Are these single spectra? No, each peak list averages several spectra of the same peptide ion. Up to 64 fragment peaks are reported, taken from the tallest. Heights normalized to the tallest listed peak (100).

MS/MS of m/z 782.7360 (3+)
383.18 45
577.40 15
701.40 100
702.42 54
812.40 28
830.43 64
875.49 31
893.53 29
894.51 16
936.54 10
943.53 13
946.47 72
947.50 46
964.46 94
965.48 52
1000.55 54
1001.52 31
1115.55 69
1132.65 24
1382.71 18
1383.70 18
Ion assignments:
  701.40 y6
  830.43 y7
  943.53 y8
  1000.55 y9
  1115.55 y10
  1382.71 y13
  577.40 b6
  893.53 b9
  964.46 b10
  1132.65 b12
  812.40 y7-H2O
  875.49 b9-H2O
  946.47 b10-H2O
  936.54 b19^2 or a10
  894.51 b9+i
  947.50 b10-H2O+i
  965.48 b10+i
  1001.52 y9+i
  1383.70 y13+i
Proposed peptide: AIAHALDNSAPAVDGIEPELQSK
Assignment confidence: 90%
Mods: none
Monoisotopic mass: 2345.1863 Da
Share of listed intensity explained: 89%
Protein's organism: Escherichia coli

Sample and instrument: Organism: Escherichia coli. Fragmented using HCD. Fragment tolerance: 0.5 m/z.